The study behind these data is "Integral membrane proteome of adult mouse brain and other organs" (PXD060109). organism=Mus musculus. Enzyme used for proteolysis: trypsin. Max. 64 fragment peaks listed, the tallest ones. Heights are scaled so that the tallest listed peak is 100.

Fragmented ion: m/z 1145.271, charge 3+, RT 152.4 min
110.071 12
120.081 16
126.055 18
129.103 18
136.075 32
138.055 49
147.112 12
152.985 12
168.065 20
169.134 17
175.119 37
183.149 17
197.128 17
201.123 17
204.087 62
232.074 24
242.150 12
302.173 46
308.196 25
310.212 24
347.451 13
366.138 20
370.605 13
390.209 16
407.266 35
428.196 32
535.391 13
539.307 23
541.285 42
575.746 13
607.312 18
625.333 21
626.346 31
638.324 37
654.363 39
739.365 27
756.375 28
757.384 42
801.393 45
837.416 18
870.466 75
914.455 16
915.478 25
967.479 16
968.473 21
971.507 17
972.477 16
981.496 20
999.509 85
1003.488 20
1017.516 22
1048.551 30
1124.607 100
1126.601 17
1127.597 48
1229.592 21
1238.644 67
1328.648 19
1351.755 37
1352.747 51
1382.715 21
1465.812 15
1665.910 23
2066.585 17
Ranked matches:
- AC[Carbamidomethyl]PVLLQADPFLGLAMANSLLNPIIYTFTNR	90%
Modified residues: carbamidomethylation on C2
Formula: C157H249N39O43S2
Theoretical neutral mass: 3432.7938 Da
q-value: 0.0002
Order taken from the database: A1-C2, P3-V4, Q7-D9, P10-G13, L14-A17, N18-L21, P23-I25, T27-F28, T29-N30
What each peak is:
- 120.081: Imm-F
- 136.075: Imm-Y
- 175.119: y1
- 232.074: b2
- 242.150: internal-GLA
- 310.212: internal-PVL
- 390.209: y3
- 428.196: b4
- 541.285: b5
- 638.324: y5
- 654.363: b6
- 801.393: y6
- 968.473: b9
- 1124.607: y9
- 1238.644: y10
- 1382.715: b13
- 1665.910: y14